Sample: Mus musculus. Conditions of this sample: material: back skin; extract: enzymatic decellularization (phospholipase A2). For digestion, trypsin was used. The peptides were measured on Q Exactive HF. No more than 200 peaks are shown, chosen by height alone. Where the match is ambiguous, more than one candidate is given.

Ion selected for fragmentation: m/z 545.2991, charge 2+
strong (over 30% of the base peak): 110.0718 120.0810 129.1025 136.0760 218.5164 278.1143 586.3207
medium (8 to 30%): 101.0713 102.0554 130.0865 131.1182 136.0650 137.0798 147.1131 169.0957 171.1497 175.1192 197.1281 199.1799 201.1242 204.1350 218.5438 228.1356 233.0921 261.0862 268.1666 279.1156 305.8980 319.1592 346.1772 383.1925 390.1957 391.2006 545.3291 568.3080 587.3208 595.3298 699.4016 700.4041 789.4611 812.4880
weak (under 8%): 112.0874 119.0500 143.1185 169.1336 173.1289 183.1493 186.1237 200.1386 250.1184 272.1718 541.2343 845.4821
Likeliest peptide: YNILPVADGK (prob. 99%)
Modifications: none
Theoretical neutral mass: 1088.5866 Da
Mass error: -2.7 ppm
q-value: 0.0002
Protein: Pregnancy zone protein (Pzp, Q61838)
Residues: 1348-1357
Observed mass: 1088.584 Da
Order not shown by the fragments: Y1-N2, P5-V6
Marked peaks:
129.1025	y(1)-H2O
130.0865	y(1)-NH3
136.0760	Imm-Y
137.0798	Imm-Y M+1
147.1131	y(1)
169.1336	int PV-CO
186.1237	y(2)-H2O
197.1281	int PV
200.1386	int NI-CO
204.1350	y(2)
228.1356	int NI
250.1184	a(2)
261.0862	b(2)-NH3
268.1666	int PVA
278.1143	b(2)
279.1156	b(2) M+1
319.1592	y(3)
383.1925	int PVAD
390.1957	y(4)
391.2006	b(3)
568.3080	y(6)-H2O
586.3207	y(6)
587.3208	y(6) M+1
699.4016	y(7)
700.4041	y(7) M+1
812.4880	y(8)